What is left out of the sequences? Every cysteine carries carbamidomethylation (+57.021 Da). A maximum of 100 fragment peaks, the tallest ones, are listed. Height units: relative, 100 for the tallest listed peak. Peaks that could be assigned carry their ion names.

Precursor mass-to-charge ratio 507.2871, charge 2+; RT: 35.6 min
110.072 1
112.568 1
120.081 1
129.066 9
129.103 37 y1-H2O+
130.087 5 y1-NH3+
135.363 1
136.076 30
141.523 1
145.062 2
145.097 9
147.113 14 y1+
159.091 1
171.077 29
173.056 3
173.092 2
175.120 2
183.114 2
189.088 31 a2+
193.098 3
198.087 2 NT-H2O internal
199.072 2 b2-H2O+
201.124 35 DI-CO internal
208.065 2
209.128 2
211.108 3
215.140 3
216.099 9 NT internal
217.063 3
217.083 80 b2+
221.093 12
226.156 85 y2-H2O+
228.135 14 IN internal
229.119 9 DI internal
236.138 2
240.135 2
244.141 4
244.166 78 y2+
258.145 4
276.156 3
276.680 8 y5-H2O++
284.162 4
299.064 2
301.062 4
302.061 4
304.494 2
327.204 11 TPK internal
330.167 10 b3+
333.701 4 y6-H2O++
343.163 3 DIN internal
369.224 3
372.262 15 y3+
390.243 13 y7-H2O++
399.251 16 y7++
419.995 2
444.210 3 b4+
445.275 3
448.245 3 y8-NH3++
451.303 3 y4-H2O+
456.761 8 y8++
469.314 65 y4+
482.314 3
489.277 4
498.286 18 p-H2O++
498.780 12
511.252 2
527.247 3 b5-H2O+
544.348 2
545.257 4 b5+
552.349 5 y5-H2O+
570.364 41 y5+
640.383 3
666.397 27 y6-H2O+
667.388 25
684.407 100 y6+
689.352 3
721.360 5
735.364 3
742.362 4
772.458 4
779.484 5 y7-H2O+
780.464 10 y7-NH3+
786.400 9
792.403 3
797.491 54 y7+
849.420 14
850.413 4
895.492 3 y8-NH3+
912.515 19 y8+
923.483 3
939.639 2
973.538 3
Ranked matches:
1) TDINTPKPK 0.99
Formula: C44H76N12O15; Intensity explained: 76%; Bonds covered: 8 of 8; Source protein: Neprilysin (MME, P08473)

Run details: The biological material was derived from Homo sapiens. The fragmentation method was HCD.